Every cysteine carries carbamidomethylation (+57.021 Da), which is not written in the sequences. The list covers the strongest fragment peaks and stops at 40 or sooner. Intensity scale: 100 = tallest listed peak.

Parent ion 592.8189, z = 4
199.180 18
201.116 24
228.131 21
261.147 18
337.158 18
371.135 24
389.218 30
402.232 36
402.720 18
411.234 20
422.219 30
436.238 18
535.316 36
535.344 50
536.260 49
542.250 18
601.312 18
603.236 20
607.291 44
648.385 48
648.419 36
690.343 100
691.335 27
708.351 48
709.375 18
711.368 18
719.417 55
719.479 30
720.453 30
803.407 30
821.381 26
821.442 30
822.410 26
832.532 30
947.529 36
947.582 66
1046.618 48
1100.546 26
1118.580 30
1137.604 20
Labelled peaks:
* 535.316 = y4
* 648.419 = y5 +I
* 832.532 = y7 +IA
* 1046.618 = y9 +VD
* 422.219 = b4
* 536.260 = b5 +N
* 607.291 = b6 +A
* 708.351 = b7 +T
* 821.442 = b8 +L
* 711.368 = b13²⁺
* 709.375 = y12-NH3²⁺
* 690.343 = b7-H2O
* 803.407 = b8-H2O
* 1118.580 = b11-H2O
* 389.218 = IFQ internal
Top candidate: HNAVNATLIDSWVDIAIFQLK
Confidence in the match: 99%
Other possibilities: -
Molecular formula: C109H170N28O31 | Cleavages seen: 10 of 20 | Protein match: Aminoacyl tRNA synthase complex-interacting multifunctional protein 2 (AIMP2, Q13155) | Organism: Homo sapiens | Measured neutral mass: 2367.246 Da

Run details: Species of origin: Homo sapiens. Proteins were digested with trypsin. Instrument of acquisition: TripleTOF 5600.